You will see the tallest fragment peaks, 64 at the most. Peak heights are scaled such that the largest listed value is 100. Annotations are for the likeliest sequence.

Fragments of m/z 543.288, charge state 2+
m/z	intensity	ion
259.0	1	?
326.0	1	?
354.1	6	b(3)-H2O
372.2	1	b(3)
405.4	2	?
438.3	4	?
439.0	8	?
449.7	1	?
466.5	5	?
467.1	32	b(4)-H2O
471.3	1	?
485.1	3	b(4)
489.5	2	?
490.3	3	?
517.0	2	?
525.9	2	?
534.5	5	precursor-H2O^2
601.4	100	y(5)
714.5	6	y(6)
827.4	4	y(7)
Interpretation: EELLPVEEK
Probability: 0.99
Alternatives: n/a
Modified residues: none
Elemental formula: C48H80N10O18
Calculated monoisotopic mass: 1084.5652 Da
Matched intensity: 83%
Cleavages seen: 3 of 8
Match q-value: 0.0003
Observed mass: 1084.561 Da
Order not shown by the fragments: P5-K9

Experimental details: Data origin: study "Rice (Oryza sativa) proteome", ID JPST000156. The sample was sourced from Oryza sativa. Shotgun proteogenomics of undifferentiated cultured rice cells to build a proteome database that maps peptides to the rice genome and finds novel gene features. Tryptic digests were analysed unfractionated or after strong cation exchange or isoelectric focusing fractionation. Enzymatic digestion was performed using trypsin. Instrument of acquisition: LTQ Orbitrap. Expect fragment mass errors of up to 0.5 m/z.